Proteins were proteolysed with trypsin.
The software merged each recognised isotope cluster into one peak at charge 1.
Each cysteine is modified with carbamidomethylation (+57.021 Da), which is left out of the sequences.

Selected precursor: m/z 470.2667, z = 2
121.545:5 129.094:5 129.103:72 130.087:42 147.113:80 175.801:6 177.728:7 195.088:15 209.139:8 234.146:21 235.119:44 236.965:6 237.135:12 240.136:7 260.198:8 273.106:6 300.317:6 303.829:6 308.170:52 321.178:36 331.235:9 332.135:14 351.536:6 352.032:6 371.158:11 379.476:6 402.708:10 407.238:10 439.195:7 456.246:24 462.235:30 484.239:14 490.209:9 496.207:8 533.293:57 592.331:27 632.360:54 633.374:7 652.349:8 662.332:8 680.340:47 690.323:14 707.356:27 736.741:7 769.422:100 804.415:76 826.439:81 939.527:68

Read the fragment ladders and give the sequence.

The uncharged mass of the precursor at m/z 470.2667 (2+) is 938.519 Da.

Reading from the C-terminal end, the y series starts at water plus a proton (19.018):
y1 147.113: +128.095 = K
y2 260.198: +113.085 = L/I
y3 331.235: +71.037 = A
y5 533.293: +202.058 = maybe A + M, or D + S; order not shown
y6 632.360: +99.067 = V
y7 769.422: +137.062 = H
y8 826.439: +57.017 = G
Step from the last y ion to MH+: 113.09 = L/I

The b ladder begins at 1.007 (a proton) and is read from the N-terminus:
b? 308.170: +307.163 = an open gap
b? 407.238: +99.068 = V
b? 680.340: +273.102 = maybe C(+57.02) + L/I, or S + W; order not shown
MH+ - H2O - last b ion: 241.18 = maybe K + L/I; order not shown

That gives LGHV<gap 202.058>ALK; these steps do not settle the rest. L is written for L/I.

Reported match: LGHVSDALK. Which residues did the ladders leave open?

Gap 202.058 -> SD (202.059)
Total: 938.519 Da calculated, 938.519 Da from the precursor.

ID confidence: confident
Fragment ions: {"y1": 147.113, "y2": 260.198, "y3": 331.235, "y5": 533.293, "y6": 632.360, "y7": 769.422, "y8": 826.439, "b3": 308.170, "b4": 407.238, "b7": 680.340, "y1-H2O": 129.103, "y1-NH3": 130.087, "b7-H2O": 662.332, "p": 939.527, "int(GH)": 195.088, "int(HV-CO)": 209.139, "int(HV)": 237.135, "int(HVSD)": 439.195}